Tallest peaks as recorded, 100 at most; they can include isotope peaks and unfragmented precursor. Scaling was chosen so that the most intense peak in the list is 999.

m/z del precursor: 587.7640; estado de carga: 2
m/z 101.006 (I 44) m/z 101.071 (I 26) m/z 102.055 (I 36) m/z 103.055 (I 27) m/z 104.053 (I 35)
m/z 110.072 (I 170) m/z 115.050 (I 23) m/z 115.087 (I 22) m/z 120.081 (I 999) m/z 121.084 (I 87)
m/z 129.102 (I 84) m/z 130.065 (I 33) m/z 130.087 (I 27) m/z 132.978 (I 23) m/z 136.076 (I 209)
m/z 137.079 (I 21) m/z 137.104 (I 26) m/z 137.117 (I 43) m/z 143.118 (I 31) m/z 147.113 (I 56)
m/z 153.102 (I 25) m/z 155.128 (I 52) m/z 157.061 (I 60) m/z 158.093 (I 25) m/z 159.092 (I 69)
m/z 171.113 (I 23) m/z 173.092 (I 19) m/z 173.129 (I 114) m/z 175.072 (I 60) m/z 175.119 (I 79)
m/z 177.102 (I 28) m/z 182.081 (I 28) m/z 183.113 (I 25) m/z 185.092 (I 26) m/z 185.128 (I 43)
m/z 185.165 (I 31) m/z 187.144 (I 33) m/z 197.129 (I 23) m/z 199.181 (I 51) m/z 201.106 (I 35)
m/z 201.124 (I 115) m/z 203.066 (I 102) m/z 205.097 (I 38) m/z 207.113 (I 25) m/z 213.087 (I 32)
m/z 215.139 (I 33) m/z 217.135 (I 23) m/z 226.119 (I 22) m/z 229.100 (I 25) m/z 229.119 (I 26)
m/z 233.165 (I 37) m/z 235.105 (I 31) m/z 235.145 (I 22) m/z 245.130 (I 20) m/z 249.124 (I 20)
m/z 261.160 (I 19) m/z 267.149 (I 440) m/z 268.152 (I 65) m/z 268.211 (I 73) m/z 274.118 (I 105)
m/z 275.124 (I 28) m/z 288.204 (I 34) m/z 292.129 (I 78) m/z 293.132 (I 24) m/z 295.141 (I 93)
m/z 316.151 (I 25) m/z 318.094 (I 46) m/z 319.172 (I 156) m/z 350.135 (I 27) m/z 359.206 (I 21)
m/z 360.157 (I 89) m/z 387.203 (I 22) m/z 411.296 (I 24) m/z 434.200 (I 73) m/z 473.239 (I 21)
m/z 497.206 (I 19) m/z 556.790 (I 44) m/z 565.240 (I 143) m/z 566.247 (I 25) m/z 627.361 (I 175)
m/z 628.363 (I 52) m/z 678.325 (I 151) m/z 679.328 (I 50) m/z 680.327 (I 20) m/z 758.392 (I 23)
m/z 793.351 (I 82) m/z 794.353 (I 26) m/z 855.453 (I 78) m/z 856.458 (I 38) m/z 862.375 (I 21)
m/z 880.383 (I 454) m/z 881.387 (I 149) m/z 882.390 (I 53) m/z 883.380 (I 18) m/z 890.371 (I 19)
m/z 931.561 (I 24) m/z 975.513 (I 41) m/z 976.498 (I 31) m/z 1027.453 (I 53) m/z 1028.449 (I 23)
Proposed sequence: FFSN(deam)LMDSGR
Confidence in the match: high, 99%
PTMs: deamidation on N4; Error: +0.8 ppm; Matched intensity: 58%; Source protein: Phosphoglucomutase-like protein 5 (PGM5, Q15124); Location: 366-375; Taxon: Homo sapiens; Stretches of unproven order: S8-G9
Fragment assignments: 104.05 (imm(M)), 120.08 (imm(F)), 121.08 (imm(F) iso1), 158.09 (y1-NH3), 175.07 (internal SN(deam)-CO), 175.12 (y1), 201.12 (internal N(deam)L-CO), 203.07 (internal SN(deam)), 217.14 (internal LM-CO), 229.12 (internal N(deam)L), 245.13 (internal LM), 267.15 (a2), 268.15 (a2 iso1), 274.12 (y5-H2O 2+), 295.14 (b2), 316.15 (internal SN(deam)L), 319.17 (y3), 350.14 (internal FSN(deam)), 360.16 (internal N(deam)LM), 434.20 (y4), 497.21 (b4), 565.24 (y5), 566.25 (y5 iso1), 678.33 (y6), 679.33 (y6 iso1), 680.33 (y6 iso2), 793.35 (y7), 794.35 (y7 iso1), 862.38 (y8-H2O), 880.38 (y8), 881.39 (y8 iso1), 882.39 (y8 iso2), 1027.45 (y9), 1028.45 (y9 iso1)

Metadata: This sample is of Homo sapiens origin. Sample conditions: material: prostate tissue, FFPE radical prostatectomy; method: Super-SILAC spike-in standard, Q Exactive; extract: whole cell protein extract, FASP digest, SAX fractionation. Proteolysis was carried out with trypsin. Peptides were fragmented with HCD.